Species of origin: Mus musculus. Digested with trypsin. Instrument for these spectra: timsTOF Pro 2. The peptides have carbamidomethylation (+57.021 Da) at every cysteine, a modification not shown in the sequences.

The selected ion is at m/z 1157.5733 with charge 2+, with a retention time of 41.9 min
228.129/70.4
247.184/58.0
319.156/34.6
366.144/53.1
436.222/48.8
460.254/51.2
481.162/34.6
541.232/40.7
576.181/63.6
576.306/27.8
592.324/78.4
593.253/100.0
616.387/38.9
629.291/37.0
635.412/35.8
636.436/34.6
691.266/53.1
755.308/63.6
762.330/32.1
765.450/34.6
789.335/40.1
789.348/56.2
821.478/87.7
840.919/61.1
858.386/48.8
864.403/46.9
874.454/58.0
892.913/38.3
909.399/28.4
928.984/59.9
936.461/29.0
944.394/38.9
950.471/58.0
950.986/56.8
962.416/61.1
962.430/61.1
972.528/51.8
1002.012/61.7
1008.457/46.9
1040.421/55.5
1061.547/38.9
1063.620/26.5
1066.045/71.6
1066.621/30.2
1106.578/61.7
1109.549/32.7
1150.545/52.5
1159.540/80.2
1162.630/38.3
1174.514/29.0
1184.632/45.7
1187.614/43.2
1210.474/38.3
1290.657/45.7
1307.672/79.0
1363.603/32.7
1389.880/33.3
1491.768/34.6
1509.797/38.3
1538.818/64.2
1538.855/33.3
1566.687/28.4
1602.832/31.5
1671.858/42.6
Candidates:
1) GAVDSYDVTVDEELGEIYLVK | 90%
Precursor error: +2.4 ppm
Cleavages seen: 4 of 20
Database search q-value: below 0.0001
Organism: Mus musculus
Explained peaks:
* 593.25 = b6+
* 821.48 = y7+
* 1307.67 = y11+
* 1290.66 = y11-NH3+
* 789.34 = b8-H2O+
* 635.41 = y5+